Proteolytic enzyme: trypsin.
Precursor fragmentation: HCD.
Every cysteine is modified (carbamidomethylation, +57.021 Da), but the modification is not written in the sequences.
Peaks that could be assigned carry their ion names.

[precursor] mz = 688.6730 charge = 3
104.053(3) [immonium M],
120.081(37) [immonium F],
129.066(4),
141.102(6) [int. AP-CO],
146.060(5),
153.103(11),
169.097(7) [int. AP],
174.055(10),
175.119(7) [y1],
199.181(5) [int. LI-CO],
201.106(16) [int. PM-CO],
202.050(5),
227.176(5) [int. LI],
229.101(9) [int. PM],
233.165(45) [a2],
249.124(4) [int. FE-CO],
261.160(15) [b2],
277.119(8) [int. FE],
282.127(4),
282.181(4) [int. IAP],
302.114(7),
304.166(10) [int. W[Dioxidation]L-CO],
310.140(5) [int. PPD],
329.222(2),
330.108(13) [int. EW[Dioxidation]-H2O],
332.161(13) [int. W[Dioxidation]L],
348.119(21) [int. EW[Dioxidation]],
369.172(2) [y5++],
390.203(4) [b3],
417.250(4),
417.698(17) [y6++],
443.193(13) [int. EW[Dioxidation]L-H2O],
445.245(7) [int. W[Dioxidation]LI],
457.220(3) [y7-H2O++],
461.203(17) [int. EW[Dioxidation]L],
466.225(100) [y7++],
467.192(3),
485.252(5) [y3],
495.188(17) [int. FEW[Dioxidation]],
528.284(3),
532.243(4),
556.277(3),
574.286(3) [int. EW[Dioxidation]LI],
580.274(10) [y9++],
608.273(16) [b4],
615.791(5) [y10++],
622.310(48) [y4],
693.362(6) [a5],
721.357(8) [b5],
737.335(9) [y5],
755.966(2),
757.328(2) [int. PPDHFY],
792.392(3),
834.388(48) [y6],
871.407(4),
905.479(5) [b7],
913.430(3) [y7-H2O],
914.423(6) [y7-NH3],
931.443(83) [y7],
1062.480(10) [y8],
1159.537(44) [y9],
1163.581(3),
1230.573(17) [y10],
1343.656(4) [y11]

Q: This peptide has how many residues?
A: 16 amino acid residues.

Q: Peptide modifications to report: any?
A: Yes, report dioxidation on W4.

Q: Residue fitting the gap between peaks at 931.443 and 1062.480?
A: The residue mass of methionine (M) is 131.040, which matches the gap of 131.037.

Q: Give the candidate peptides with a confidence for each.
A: LFEW[Dioxidation]LIAPMPPDHFYR, probability 90%

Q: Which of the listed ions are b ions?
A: b2, b3, b4, b5 and b7.